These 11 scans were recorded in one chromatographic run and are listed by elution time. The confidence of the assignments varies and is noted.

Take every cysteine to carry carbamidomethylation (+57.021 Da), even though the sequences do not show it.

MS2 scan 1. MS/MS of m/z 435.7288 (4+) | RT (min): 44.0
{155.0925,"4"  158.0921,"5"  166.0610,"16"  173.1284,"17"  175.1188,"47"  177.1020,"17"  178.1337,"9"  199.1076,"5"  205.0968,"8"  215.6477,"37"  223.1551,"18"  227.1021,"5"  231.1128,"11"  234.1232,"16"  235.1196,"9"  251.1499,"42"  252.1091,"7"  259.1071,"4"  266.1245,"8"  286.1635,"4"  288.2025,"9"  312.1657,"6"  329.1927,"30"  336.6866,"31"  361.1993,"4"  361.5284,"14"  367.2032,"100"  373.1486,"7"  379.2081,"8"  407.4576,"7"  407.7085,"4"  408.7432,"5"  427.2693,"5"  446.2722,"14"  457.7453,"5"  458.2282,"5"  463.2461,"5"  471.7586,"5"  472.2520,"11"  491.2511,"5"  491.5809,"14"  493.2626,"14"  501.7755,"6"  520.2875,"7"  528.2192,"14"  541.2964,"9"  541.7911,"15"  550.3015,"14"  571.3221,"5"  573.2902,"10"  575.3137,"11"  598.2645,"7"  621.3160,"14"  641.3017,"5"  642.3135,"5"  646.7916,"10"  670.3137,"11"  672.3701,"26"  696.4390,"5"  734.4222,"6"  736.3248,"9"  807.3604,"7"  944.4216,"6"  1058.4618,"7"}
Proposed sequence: LHQFDPADRTEVRR (99%)
Modifications: none; Matched intensity: 47%
Marked peaks: y9+++ (367.2032); y1 (175.1188); b2 (251.1499); y3++ (215.6477); a2 (223.1551); y9-NH3++ (541.7911); y9++ (550.3015); y8-NH3++ (493.2626); HQFD internal (528.2192); PADRTE internal (670.3137); y9-H2O++ (541.2964); b3 (379.2081); HQ internal (266.1245); y13++++ (407.4576); y8++ (501.7755); y1-NH3 (158.0921); y6++ (408.7432); b5 (641.3017); y7-NH3++ (457.7453); y13++++ iso1 (407.7085); b3-H2O (361.1993)
Another precursor seems to contribute: AAGFTPHNHADYEPGR [z=4] - y3 (329.1927); y6 (736.3248); y7 (807.3604); y8 (944.4216); y9 (1058.4618)

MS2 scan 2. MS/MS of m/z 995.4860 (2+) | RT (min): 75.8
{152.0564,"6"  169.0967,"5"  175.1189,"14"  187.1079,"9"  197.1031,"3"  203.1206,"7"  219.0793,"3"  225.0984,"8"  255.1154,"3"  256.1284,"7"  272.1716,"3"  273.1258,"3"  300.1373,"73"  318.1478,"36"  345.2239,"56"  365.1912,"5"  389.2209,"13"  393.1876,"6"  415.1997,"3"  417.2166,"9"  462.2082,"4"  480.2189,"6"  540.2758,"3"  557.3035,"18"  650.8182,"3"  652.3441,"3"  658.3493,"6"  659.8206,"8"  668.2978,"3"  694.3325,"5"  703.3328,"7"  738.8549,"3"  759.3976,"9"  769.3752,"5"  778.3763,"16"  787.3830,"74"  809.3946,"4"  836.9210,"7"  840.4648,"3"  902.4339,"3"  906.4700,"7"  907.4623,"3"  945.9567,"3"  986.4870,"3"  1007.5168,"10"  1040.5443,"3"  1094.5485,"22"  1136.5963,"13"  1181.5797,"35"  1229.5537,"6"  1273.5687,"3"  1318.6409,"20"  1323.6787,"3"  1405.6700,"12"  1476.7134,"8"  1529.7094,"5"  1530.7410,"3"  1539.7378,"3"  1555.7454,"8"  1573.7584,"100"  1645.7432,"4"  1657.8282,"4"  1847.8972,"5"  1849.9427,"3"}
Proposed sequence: VSMVPASHSSTFTTPDGLR (99%)
Modifications: none; Matched intensity: 87%
Marked peaks: y15 (1573.7584); y15++ (787.3830); b3-H2O (300.1373); y3 (345.2239); b3 (318.1478); y11 (1181.5797); y10 (1094.5485); y12 (1318.6409); y5 (557.3035); y15-H2O++ (778.3763); y1 (175.1189); a4 (389.2209); y13 (1405.6700); y9 (1007.5168); b4 (417.2166); b2 (187.1079); y7 (759.3976); y14 (1476.7134); y12++ (659.8206); SH internal (225.0984); y15-H2O (1555.7454); y13++ (703.3328); y16++ (836.9210); y8 (906.4700); PAS internal (256.1284); y6 (658.3493); PASHS internal (480.2189); PASH internal (393.1876); y13-H2O++ (694.3325); b2-H2O (169.0967); b16 (1645.7432); b8 (809.3946); y14++ (738.8549); precursor-H2O++ (986.4870); b15 (1530.7410); y17++ (902.4339); SH-CO internal (197.1031); y5-NH3 (540.2758); y18++ (945.9567); y12-H2O++ (650.8182); SMVP internal (415.1997); SM internal (219.0793)

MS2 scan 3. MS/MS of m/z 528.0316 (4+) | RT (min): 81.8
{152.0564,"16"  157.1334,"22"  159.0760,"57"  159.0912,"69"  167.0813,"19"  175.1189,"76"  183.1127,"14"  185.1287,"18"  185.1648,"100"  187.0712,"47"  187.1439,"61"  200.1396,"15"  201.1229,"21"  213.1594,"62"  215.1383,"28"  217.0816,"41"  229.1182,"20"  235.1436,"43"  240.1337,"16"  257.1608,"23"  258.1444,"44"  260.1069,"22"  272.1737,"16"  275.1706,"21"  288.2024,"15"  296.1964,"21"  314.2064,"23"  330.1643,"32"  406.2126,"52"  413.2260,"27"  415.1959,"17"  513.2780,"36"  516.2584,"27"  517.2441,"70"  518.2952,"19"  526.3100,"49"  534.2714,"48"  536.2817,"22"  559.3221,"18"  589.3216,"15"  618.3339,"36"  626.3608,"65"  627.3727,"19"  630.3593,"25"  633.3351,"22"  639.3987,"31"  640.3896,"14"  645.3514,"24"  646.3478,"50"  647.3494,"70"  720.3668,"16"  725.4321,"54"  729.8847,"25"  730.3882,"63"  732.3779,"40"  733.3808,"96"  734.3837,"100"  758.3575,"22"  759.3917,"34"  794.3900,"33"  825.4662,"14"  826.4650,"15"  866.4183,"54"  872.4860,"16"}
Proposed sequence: VLTIKVDEHAEGPSVQMQK (99%)
Modifications: none; Matched intensity: 26%
Marked peaks: a2 (185.1648); y4-NH3 (517.2441); b2 (213.1594); y3 (406.2126); y4 (534.2714); y2-NH3 (258.1444); b11++ (618.3339); y4-H2O (516.2584); b14-H2O++ (729.8847); y2-H2O (257.1608); b3 (314.2064); y5 (633.3351); b3-H2O (296.1964); y2 (275.1706); b9++ (518.2952); y6 (720.3668)

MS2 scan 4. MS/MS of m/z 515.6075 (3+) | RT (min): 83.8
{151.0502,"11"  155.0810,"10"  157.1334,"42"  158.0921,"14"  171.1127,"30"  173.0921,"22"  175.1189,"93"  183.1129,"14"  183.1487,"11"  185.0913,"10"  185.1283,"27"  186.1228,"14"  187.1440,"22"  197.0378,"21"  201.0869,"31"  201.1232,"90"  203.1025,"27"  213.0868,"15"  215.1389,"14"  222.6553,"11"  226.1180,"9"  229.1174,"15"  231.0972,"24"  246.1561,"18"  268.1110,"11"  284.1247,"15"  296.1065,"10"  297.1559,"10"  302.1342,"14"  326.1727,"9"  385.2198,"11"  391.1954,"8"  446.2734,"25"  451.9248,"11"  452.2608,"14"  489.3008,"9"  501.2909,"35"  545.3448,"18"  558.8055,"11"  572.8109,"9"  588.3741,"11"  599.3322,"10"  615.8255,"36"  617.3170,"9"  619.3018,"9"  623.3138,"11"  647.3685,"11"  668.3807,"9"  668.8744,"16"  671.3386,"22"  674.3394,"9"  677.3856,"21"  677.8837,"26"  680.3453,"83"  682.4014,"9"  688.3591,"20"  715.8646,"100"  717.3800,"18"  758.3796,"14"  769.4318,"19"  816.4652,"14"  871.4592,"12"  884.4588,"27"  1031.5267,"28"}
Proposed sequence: VAETLFDSHVASLR (99%)
Modifications: none; Matched intensity: 24%
Marked peaks: y1 (175.1189); b2 (171.1127); y9 (1031.5267); y8 (884.4588); y4 (446.2734); y7 (769.4318); y5 (545.3448); AET-H2O internal (284.1247); b7-H2O (758.3796); y1-NH3 (158.0921); AET internal (302.1342); y7++ (385.2198); y10++ (572.8109); y6 (682.4014)

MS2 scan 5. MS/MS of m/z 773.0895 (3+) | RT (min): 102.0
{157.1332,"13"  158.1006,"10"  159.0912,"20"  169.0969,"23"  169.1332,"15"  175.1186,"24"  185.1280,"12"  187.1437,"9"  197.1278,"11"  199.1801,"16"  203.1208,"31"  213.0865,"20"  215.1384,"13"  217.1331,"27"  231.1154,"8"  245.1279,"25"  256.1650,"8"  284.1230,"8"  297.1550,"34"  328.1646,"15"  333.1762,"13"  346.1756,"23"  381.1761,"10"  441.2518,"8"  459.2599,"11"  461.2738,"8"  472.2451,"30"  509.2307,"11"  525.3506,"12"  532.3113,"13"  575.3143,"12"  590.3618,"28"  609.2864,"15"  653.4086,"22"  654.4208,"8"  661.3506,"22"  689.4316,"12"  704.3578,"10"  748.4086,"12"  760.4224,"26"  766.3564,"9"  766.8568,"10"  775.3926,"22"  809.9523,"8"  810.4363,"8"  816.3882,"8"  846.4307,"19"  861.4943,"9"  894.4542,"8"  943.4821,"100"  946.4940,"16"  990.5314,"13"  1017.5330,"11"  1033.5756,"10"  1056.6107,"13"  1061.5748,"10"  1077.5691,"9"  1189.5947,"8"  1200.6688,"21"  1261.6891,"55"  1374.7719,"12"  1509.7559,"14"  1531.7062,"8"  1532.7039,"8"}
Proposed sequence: ALALRQPPGELDIPAAEAELSR (99%)
Modifications: none; Matched intensity: 37%
Marked peaks: y9 (943.4821); b12 (1261.6891); y9++ (472.2451); y1 (175.1186); y7 (775.3926); b6 (653.4086); y8 (846.4307); PPGELD internal (609.2864); a2 (157.1332); y5 (575.3143); b2 (185.1280); b5 (525.3506); b13 (1374.7719); b10 (1033.5756); y6 (704.3578); PPGE internal (381.1761); PGE internal (284.1230); b3 (256.1650)
Another precursor seems to contribute: MVPFTIVNGGNGDAWVEAKGEK [z=3] - b2 (231.1154); y3 (333.1762); y4 (461.2738); y5 (532.3113); y6 (661.3506); y7 (760.4224); y8 (946.4940); y9 (1017.5330); y15 (1531.7062)

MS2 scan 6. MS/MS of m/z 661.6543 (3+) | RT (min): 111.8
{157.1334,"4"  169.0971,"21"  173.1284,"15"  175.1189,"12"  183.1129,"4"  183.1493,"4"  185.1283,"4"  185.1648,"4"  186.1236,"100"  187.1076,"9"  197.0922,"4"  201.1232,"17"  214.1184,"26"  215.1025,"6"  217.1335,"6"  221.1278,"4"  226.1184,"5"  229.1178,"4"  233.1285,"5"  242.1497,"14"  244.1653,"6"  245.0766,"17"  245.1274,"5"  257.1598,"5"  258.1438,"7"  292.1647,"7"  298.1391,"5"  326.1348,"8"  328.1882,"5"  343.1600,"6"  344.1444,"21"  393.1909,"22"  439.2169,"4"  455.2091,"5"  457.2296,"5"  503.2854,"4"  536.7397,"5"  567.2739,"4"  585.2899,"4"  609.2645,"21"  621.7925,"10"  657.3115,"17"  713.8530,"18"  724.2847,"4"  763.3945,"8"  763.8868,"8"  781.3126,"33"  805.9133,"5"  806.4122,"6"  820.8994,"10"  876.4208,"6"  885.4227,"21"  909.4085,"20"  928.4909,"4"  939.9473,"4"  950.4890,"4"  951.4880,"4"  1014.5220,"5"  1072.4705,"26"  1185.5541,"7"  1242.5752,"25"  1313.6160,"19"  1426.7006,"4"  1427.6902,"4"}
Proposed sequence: NVEDVLAGLYKGDTDMSR (99%)
Modifications: none; Matched intensity: 78%
Marked peaks: a2 (186.1236); y7 (781.3126); y9 (1072.4705); b2 (214.1184); y11 (1242.5752); y3 (393.1909); VED internal (344.1444); y5 (609.2645); y16++ (885.4227); y8 (909.4085); y12 (1313.6160); y13++ (713.8530); ED internal (245.0766); VE-CO internal (201.1232); y12++ (657.3115); LAG internal (242.1497); y1 (175.1189); y11++ (621.7925); y15++ (820.8994); DV-CO internal (187.1076); b3-NH3 (326.1348); y14++ (763.3945); y10 (1185.5541); YK internal (292.1647); DV internal (215.1025); y16-H2O++ (876.4208); b3 (343.1600); y8++ (455.2091); y2-NH3 (245.1274); y9++ (536.7397); DVL internal (328.1882); EDVL internal (457.2296); VE internal (229.1178); LA-CO internal (157.1334); b2-NH3 (197.0922); LA internal (185.1283); y13 (1426.7006)

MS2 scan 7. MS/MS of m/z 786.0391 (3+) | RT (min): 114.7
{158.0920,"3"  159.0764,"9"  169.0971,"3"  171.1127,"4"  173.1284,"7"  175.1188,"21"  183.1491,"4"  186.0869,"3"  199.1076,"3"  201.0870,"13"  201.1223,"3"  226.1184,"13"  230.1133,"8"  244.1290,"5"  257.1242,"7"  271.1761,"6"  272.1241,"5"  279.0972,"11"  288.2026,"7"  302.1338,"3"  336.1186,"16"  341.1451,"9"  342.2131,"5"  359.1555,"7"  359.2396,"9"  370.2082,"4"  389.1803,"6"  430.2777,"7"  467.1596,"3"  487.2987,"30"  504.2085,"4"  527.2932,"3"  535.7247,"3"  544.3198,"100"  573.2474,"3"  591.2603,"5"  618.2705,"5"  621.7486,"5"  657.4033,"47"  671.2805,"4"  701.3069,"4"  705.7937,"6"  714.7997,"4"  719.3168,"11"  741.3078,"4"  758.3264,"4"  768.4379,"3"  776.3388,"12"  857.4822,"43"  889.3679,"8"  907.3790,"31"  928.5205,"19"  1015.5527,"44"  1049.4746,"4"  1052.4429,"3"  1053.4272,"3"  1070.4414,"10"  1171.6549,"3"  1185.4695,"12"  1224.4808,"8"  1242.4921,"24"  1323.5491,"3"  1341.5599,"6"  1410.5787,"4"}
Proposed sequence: TPMGGFQGMYDGVSAAELGGAAIR (99%)
Modifications: none; Matched intensity: 88%
Marked peaks: y6 (544.3198); y7 (657.4033); y11 (1015.5527); y9 (857.4822); b9 (907.3790); y5 (487.2987); b12 (1242.4921); y1 (175.1188); y10 (928.5205); YDG internal (336.1186); GVS-H2O internal (226.1184); AE internal (201.0870); b8 (776.3388); b11 (1185.4695); YD internal (279.0972); b7 (719.3168); b10 (1070.4414); y3 (359.2396); SA internal (159.0764); SAA internal (230.1133); b12-H2O (1224.4808); b9-H2O (889.3679); DGVS internal (359.1555); GGAA internal (257.1242); y2 (288.2026); y4 (430.2777); y2-NH3 (271.1761); b13 (1341.5599); GVS internal (244.1290); y3-NH3 (342.2131); DGV internal (272.1241); PMGGFQ internal (618.2705); b6 (591.2603); b14-H2O (1410.5787); b8-H2O (758.3264); b7-H2O (701.3069); a2 (171.1127); GMYD internal (467.1596); y8-H2O (768.4379); b6-H2O (573.2474); y6-NH3 (527.2932); b13-H2O (1323.5491); QG internal (186.0869); b2 (199.1076); y1-NH3 (158.0920)

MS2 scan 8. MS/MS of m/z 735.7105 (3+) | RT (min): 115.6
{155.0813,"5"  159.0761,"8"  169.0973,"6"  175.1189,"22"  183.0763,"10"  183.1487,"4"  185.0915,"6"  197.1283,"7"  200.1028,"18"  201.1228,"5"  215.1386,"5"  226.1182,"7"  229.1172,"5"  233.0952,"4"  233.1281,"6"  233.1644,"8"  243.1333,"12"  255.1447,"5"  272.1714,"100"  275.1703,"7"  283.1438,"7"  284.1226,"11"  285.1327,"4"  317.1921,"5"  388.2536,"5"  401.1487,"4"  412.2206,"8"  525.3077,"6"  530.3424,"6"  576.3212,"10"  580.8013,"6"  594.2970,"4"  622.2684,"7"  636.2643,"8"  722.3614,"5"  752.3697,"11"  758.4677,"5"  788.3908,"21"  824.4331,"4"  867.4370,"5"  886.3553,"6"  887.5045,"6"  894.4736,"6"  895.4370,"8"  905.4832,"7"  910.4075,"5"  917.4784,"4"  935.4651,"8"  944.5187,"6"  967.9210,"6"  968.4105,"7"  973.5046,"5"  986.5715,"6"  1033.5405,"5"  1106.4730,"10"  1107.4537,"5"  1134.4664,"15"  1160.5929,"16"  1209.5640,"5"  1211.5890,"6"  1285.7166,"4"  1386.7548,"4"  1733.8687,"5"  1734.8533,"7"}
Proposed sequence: MKPADFTDLEIAEKLADAAR (60%)
Marked peaks: y1 (175.1189); y9 (944.5187); y18++ (973.5046); y3 (317.1921)
Another precursor seems to contribute: FYDLNKNPIVSPYTGEIVELDLGKGR [z=4] - y5 (530.3424); b7 (895.4370); y12 (1285.7166); y13 (1386.7548)

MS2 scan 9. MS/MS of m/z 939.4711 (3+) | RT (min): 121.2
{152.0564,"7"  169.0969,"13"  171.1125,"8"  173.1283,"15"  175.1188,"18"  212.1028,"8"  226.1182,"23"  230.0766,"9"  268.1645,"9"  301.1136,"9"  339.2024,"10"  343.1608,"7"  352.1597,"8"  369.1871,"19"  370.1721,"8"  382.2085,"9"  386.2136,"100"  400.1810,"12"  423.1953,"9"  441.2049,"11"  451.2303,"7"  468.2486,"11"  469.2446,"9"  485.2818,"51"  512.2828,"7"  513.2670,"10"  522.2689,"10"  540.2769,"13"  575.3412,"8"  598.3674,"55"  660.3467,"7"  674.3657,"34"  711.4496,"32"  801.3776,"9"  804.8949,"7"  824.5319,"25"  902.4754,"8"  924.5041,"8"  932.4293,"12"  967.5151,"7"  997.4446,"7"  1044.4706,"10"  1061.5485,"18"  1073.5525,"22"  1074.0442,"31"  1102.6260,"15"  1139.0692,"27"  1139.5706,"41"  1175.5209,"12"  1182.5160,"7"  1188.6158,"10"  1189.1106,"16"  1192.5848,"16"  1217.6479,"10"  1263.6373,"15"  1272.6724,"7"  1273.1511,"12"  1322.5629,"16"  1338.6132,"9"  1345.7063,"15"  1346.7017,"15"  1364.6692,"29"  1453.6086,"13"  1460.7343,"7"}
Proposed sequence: ASGGPAVMPDRVFADGADYDLLLVPGGR (99%)
Modifications: none; Matched intensity: 63%
Marked peaks: y4 (386.2136); y6 (598.3674); y5 (485.2818); y21++ iso1 (1139.5706); y7 (711.4496); y27-NH3++ (1364.6692); y21++ (1139.0692); y8 (824.5319); GPA internal (226.1182); y20++ (1073.5525); y4-NH3 (369.1871); y1 (175.1188); y13 iso1 (1346.7017); y24-H2O++ (1263.6373); y13 (1345.7063); y10 (1102.6260); PA internal (169.0969); b7 (540.2769); b6 (441.2049); b21-H2O++ (1044.4706); y11 (1217.6479); b7-H2O (522.2689); b6-H2O (423.1953); PAV internal (268.1645); b5-H2O (352.1597); AV internal (171.1125); GGP internal (212.1028); b5 (370.1721); y14 (1460.7343); a7 (512.2828); y18++ (967.5151)

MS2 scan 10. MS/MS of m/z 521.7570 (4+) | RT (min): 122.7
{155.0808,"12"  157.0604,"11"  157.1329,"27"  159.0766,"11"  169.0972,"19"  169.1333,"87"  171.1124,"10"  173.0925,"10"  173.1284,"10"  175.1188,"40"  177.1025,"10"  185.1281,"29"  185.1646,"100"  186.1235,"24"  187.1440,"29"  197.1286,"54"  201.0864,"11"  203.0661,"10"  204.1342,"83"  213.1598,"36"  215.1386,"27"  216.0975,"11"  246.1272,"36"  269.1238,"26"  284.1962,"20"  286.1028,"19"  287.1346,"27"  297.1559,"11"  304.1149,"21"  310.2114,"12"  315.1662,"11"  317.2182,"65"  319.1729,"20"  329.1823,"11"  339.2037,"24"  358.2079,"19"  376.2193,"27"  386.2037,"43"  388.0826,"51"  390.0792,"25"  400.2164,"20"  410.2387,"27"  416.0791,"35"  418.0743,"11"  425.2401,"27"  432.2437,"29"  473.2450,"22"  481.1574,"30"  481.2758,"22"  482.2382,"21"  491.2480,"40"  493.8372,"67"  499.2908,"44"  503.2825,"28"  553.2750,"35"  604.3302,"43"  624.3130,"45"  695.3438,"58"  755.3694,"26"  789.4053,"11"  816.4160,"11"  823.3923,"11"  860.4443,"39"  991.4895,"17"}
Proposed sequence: SAVSNYQSAIMALQECRR (45%)
Marked peaks: y10++ (624.3130); y3 (491.2480); y1 (175.1188); y3++ (246.1272); y16++++ (482.2382); b2 (159.0766)

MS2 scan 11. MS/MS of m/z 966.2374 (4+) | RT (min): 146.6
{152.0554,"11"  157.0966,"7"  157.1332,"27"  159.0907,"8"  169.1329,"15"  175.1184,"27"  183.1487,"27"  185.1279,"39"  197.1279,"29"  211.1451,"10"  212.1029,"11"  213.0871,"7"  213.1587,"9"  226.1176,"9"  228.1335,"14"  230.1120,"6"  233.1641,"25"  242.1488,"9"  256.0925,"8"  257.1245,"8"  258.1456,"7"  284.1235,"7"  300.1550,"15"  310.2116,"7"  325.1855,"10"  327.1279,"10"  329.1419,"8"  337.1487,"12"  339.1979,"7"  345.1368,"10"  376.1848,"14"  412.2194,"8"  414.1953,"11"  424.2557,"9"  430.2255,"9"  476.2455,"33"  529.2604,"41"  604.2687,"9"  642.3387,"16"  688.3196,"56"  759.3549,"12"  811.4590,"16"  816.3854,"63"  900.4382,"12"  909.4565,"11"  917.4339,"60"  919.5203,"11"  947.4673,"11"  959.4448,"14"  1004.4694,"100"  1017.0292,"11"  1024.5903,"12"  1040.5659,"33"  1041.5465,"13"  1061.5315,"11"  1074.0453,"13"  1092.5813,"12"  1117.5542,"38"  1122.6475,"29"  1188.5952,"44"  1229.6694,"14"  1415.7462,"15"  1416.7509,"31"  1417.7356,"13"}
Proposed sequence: ALDSAALAEQIAAVLTHPDAALQM(ox)ANAALSTGAPDATER (90%)
Modifications: oxidation on M24; Matched intensity: 53%
Marked peaks: y10 (1004.4694); y8 (816.3854); y9 (917.4339); y6 (688.3196); y12 (1188.5952); b6 (529.2604); b2 (185.1279); y11 (1117.5542); y4 (476.2455); a2 (157.1332); y1 (175.1184); b7 (642.3387); b3 (300.1550); y7 (759.3549); DSAA internal (345.1368); QI internal (242.1488); VL internal (213.1587); GAP internal (226.1176); ANA internal (257.1245); PD internal (213.0871); PDA internal (284.1235); y4-NH3++ (230.1120)

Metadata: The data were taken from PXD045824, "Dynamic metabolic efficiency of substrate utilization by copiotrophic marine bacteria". The study's record names Alteromonas macleodii and Ruegeria pomeroyi DSS-3. Sample conditions: strain: DSS-3; material: cells; medium: glucose + acetate. Enzyme used for proteolysis: trypsin. Spectrometer: Orbitrap Fusion.